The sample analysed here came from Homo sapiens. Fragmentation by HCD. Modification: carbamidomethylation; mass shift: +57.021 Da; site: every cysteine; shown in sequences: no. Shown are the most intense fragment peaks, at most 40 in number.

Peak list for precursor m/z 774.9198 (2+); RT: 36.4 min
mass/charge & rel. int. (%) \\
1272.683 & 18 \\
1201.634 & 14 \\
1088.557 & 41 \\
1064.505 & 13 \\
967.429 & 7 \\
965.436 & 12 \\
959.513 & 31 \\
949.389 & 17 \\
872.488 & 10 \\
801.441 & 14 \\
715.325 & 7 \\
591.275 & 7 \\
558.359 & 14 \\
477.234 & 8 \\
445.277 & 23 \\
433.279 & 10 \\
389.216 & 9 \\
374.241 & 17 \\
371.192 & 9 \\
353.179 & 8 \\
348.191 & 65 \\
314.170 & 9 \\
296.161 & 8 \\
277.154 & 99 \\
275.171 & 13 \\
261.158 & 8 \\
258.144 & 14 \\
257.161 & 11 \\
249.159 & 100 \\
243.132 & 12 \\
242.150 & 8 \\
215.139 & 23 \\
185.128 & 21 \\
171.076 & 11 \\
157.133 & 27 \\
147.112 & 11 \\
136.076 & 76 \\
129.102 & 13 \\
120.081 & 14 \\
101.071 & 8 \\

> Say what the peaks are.
147.11	y1 +K
275.17	y2 +Q
374.24	y3 +V
445.28	y4 +A
558.36	y5 +L
801.44	y7 +NE
872.49	y8 +A
959.51	y9 +S
1088.56	y10 +E
1201.63	y11 +I
1272.68	y12 +A
277.15	b2 +YL
348.19	b3 +A
129.10	y1-H2O
257.16	y2-H2O
258.14	y2-NH3
249.16	a2
157.13	int(LA-CO)
185.13	int(LA)
101.07	imm(Q)
136.08	imm(Y)

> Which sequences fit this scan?
YLAIESANELAVQK (confidence 99%)
Likely interfering peptide: ELAGIVCTLNSENK/2 at m/z 774.39, with b2 243.13, y2 261.16, b3 314.17, b4 371.19, y5 591.28, y8 965.44, y9 1064.51